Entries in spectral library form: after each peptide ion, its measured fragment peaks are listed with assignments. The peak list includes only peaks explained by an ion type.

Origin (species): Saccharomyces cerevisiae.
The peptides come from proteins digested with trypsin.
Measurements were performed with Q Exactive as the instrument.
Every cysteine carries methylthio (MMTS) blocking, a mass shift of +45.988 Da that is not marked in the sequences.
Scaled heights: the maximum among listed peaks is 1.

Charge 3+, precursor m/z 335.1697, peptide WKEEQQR
84.045[0.751] (imm E-H2O)
84.081[1.000] (imm K-NH3)
101.071[0.202] (imm Q)
102.055[0.278] (imm E)
112.087[0.078] (imm R-NH3)
159.091[0.296] (imm W)
175.120[0.432] (y1)
286.151[0.179] (y2-NH3)
303.177[0.241] (y2)
400.698[0.243] (y6-NH3²⁺)
409.208[0.266] (y6²⁺)
414.212[0.186] (y3-NH3)
431.234[0.145] (y3)
543.248[0.067] (y4-NH3)
560.279[0.225] (y4)
689.318[0.300] (y5)
Probability: 99%

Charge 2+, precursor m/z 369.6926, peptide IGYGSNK
60.045[0.012] (imm S)
84.081[0.081] (imm K-NH3)
86.097[1.000] (imm L/I)
87.056[0.023] (imm N)
129.102[0.113] (y1-H2O)
130.086[0.021] (y1-NH3)
136.075[0.185] (imm Y)
143.117[0.037] (a2)
147.112[0.038] (y1)
171.112[0.065] (b2)
193.097[0.012] (internal-GY-CO)
221.091[0.026] (internal-GY)
244.129[0.023] (y2-NH3)
261.154[0.059] (y2)
348.187[0.031] (y3)
391.192[0.011] (b4)
405.208[0.112] (y4)
568.272[0.087] (y5)
625.291[0.274] (y6)
Probability: 99%

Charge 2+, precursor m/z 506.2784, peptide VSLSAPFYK
72.081[0.782] (imm V)
84.081[0.239] (imm K-NH3)
86.097[1.000] (imm L/I)
120.081[0.415] (imm F)
129.102[0.361] (y1-H2O)
130.086[0.086] (y1-NH3)
136.075[0.299] (imm Y)
147.112[0.159] (y1)
159.112[0.070] (a2)
173.128[0.076] (internal-SL-CO)
187.107[0.057] (b2)
201.123[0.149] (internal-SL)
310.175[0.047] (y2)
554.297[0.085] (y4)
712.363[0.077] (y6)
912.477[0.051] (y8)
Probability: 99%